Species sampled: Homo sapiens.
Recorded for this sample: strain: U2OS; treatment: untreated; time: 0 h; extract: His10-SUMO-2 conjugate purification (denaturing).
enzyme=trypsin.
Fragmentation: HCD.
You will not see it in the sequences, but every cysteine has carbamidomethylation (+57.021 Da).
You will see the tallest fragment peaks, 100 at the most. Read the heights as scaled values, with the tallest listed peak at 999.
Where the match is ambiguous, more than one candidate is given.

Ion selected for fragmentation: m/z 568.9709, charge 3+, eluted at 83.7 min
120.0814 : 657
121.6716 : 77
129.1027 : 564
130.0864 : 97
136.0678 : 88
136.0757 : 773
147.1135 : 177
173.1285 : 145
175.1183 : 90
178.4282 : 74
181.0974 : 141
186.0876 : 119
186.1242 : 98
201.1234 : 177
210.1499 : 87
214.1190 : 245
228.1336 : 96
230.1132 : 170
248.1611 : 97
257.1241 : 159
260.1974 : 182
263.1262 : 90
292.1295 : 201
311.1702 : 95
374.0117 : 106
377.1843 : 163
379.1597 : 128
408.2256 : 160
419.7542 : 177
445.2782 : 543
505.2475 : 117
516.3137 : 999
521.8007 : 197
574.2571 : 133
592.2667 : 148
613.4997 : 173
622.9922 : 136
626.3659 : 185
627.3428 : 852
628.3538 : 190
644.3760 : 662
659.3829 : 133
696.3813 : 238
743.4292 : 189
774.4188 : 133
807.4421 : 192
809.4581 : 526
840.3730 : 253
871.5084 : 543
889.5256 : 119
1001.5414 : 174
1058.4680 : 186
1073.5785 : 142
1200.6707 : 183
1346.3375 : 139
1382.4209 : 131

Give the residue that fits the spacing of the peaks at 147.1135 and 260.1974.
Observed difference: 113.0839. Matching residue: leucine or isoleucine (L/I). Residue mass: 113.0841.

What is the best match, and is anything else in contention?
[+43.0058]-GIYQSLEGAVQAGQLK (firm)

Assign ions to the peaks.
147.1135  y1
260.1974  y2
445.2782  y4
516.3137  y5
644.3760  y6
743.4292  y7
871.5084  y9
1200.6707  y12
214.1190  b2
377.1843  b3
505.2475  b4
592.2667  b5
129.1027  y1-18
130.0864  y1-17
627.3428  y6-17
574.2571  b5-18
186.1242  a2
173.1285  internal SL-28
186.0876  internal GQ
201.1234  internal SL
228.1336  internal VQ
257.1241  internal QAG
292.1295  internal YQ
379.1597  internal YQS
136.0757  immonium Y

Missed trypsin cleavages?
There are none.

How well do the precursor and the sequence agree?
Theory gives m/z 568.9687; the error is then +3.9 ppm.